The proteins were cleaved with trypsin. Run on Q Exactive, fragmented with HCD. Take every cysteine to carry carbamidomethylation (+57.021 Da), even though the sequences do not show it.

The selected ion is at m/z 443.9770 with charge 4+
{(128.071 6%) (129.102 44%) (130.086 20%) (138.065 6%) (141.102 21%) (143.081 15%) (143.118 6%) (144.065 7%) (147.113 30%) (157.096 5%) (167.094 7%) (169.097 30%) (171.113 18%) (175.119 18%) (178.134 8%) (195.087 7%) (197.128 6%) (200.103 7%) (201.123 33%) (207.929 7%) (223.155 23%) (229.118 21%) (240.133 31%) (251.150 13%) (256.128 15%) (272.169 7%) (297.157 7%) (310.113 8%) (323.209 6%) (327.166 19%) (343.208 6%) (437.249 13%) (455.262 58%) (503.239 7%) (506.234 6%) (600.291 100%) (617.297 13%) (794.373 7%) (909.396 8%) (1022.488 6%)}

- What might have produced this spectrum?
  KSPAAPAQLN[Deamidated]GHPCAPR
Certainty: 98%

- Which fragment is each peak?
  157.096 [b3++] | 175.119 [y1] | 240.133 [PAA internal] | 256.128 [SPA internal] | 272.169 [y2] | 297.157 [PAQ internal] | 310.113 [N[Deamidated]GH internal] | 327.166 [SPAA internal] | 343.208 [y3] | 437.249 [b5-H2O] | 455.262 [b5] | 503.239 [y4] | 600.291 [y5] | 794.373 [y7] | 909.396 [y8] | 1022.488 [y9]

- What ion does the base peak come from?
  What appears at m/z 600.291 is y5, namely the last 5 residues (PCAPR), charge 1+.